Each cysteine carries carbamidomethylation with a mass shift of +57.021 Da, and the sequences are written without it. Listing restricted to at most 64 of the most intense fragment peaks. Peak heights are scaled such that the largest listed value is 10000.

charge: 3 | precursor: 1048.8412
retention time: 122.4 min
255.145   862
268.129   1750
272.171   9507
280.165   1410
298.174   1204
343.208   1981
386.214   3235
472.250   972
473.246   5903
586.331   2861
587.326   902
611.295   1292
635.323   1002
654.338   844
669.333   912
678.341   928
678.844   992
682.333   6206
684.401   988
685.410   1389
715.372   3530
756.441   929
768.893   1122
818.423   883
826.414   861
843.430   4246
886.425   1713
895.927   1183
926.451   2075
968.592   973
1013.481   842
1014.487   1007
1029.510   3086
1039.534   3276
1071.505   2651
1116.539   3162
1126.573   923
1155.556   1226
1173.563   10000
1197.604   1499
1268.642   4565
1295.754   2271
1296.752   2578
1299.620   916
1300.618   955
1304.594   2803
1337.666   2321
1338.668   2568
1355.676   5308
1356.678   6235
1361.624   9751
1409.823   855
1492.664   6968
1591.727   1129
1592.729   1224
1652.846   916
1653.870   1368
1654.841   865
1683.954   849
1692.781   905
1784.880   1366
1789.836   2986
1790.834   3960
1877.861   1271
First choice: ISAAMHAPFISAASPTVMGMGSWQELSNPR (near certain)
Chemical formula: C137H214N38O41S3; Calculated monoisotopic mass: 3143.4991 Da; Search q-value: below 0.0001; Protein: Type VI secretion system sheath protein TssC1 (tssC1, Q9I748); Residues: 185-214; Taxon: Pseudomonas aeruginosa; Measured neutral mass: 3143.502 Da; Order taken from the database: I1-H6, P8-F9, P29-R30
Explained peaks:
- 255.145: y2-17
- 272.171: y2
- 280.165: PTV-18 internal
- 298.174: PTV internal
- 386.214: y3
- 473.246: y4
- 586.331: y5
- 611.295: b6
- 654.338: a7
- 669.333: b14-18(2+)
- 678.341: b14(2+)
- 678.844: b14(2+) 13C
- 682.333: b7
- 715.372: y6
- 843.430: y7
- 926.451: b9
- 1029.510: y8
- 1039.534: b10
- 1116.539: y9
- 1126.573: b11
- 1155.556: y10-18
- 1173.563: y10
- 1197.604: b12
- 1268.642: b13
- 1304.594: y11
- 1337.666: b14-18
- 1338.668: b14-18 13C
- 1355.676: b14
- 1356.678: b14 13C
- 1361.624: y12
- 1492.664: y13
- 1591.727: y14
- 1592.729: y14 13C
- 1652.846: b17
- 1692.781: y15
- 1789.836: y16
- 1790.834: y16 13C

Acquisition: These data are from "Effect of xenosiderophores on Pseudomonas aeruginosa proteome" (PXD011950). Species: Pseudomonas aeruginosa PAO1. Sample conditions: strain: PAO1; material: cell lysate; medium: iron-starvation medium. Proteins were cut into peptides with trypsin. Recorded on Q Exactive.